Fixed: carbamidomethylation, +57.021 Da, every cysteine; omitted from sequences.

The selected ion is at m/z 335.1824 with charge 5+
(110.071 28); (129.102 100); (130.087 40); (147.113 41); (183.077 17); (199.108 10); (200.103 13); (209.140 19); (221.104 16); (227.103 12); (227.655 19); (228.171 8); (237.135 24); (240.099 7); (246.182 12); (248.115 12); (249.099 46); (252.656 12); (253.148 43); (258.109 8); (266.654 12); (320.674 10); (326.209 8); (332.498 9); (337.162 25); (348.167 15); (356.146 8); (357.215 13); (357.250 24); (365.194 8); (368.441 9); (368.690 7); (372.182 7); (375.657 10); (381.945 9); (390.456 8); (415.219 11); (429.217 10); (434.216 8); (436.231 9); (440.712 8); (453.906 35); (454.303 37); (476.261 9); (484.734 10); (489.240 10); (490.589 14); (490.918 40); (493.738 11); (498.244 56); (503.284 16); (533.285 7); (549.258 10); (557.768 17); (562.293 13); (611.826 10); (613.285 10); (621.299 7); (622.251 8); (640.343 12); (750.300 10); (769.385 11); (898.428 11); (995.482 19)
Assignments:
mz,ion
147.113,y1 +K
246.182,y2 +V
503.284,y4 +EQ
640.343,y5 +H
320.674,y5²⁺
769.385,y6 +E
898.428,y7 +E
995.482,y8 +P
498.244,y8²⁺
332.498,y8³⁺
562.293,y9²⁺ +K
611.826,y10²⁺ +V
453.906,y11³⁺ +H
129.102,y1-H2O
130.087,y1-NH3
228.171,y2-H2O
357.215,y3-NH3
440.712,y7-H2O²⁺
489.240,y8-H2O²⁺
337.162,internal-AQH
356.146,internal-PEE
365.194,internal-QHV
436.231,internal-AQHV
622.251,internal-PEEHE
110.071,imm. H
Ranked matches:
* LAQHVKPEEHEQVK 99%
Modified residues: none | Molecular formula: C73H118N22O23 | Monoisotopic mass: 1670.8740 Da | Backbone bonds with an ion: 10 of 13 | Taxon: Homo sapiens | Neutral mass: 1670.876 Da | Residues whose order the peaks leave open: L1-Q3, E11-Q12

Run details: Organism: Homo sapiens. Sample details: clinical group: histologically normal; time: adult; material: colon; extract: basic reversed-phase peptide fractionation; method: basic reversed-phase fractionation, LTQ Orbitrap Elite; fraction: 20. Enzyme used for proteolysis: trypsin. Fragmentation used: HCD.